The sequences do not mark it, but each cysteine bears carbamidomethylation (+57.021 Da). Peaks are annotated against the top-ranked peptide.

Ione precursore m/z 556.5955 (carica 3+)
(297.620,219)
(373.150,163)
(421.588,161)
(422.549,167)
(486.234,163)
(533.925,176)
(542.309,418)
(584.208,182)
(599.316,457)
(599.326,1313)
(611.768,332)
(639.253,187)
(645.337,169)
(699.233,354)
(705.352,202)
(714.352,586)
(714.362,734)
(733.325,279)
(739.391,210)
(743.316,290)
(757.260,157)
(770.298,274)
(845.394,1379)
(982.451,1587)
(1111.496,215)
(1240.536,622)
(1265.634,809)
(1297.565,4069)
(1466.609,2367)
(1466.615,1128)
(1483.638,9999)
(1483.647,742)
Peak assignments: y5 542.31, y6 +G 599.33, y7 +D 714.35, y8 +M 845.39, y9 +H 982.45, y10 +E 1111.50, y11 +E 1240.54, y12 +G 1297.57, y13 +W 1483.64, y11-H2O²⁺ 611.77, y13-NH3 1466.61, internal WGE 373.15, internal IWGE 486.23
Proposed peptide: AIWGEEHMDGPAQAR
Chance of being right: 0.99
Mods: none | Elemental formula: C71H106N22O23S | Precursor error: +7.5 ppm | Bond coverage: 9 of 14 | Neutral mass: 1666.765 Da | Order not shown by the fragments: A1-I2, P11-R15

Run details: Proteins extracted in SDT buffer at 95°C, FASP digestion with trypsin, peptides extracted with formic acid/acetonitrile into PEG-preloaded vials; nanoLC (RSLC, 2-column, 108 min) DDA on timsTOF HT. Cleaved with trypsin. Instrument | timsTOF HT.